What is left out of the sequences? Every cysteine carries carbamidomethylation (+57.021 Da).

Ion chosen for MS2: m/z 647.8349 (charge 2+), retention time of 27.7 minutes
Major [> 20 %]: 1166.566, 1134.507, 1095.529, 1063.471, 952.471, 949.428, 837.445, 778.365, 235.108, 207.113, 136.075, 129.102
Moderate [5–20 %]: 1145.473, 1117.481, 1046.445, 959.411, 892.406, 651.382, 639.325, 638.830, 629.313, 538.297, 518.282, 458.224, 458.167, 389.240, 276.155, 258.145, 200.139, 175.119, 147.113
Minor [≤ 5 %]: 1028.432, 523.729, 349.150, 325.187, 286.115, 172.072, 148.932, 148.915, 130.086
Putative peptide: KAE(me)DGELYISR, probability 0.90
Chemical formula: C56H91N15O20
Matched intensity: 35%
Backbone bonds with an ion: 7 of 10
Neutral mass: 1293.655 Da
Marked peaks: {"136.075": "immonium Y", "1166.566": "y10", "1095.529": "y9", "837.445": "y7", "952.471": "y8", "458.224": "b4", "651.382": "y5", "639.325": "precursor-17^2", "538.297": "y4", "175.119": "y1", "200.139": "b2", "638.830": "precursor-18^2", "325.187": "b3-18"}

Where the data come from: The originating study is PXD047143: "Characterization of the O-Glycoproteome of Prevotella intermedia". Source species: Prevotella intermedia ATCC 25611 = DSM 20706. Protein digestion was performed with trypsin. Spectra from Orbitrap Fusion Lumos.